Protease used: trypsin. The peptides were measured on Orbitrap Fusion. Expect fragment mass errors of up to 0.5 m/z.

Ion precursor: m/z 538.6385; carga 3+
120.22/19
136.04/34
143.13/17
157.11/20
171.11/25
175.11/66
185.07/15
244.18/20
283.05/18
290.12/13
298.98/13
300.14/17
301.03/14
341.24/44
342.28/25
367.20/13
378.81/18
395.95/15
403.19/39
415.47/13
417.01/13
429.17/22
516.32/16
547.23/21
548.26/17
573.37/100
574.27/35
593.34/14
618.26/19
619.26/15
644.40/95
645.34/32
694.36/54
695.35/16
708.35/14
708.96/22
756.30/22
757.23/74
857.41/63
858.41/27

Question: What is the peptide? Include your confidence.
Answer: TPIRPEYLAGLIDR (prob. 99%)

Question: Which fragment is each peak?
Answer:
y1 175.11
y2 290.12
y3 403.19
y4 516.32
y5 573.37
y6 644.40
y12(2+) 708.35
y13(2+) 757.23
b6 694.36
b7 857.41
b7(2+) 429.17
y1-H2O 157.11
b5-H2O 547.23
a2 171.11
immonium Y 136.04
y5+i 574.27
y6+i 645.34
b6+i 695.35
b7+i 858.41

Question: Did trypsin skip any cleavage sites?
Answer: The peptide contains none.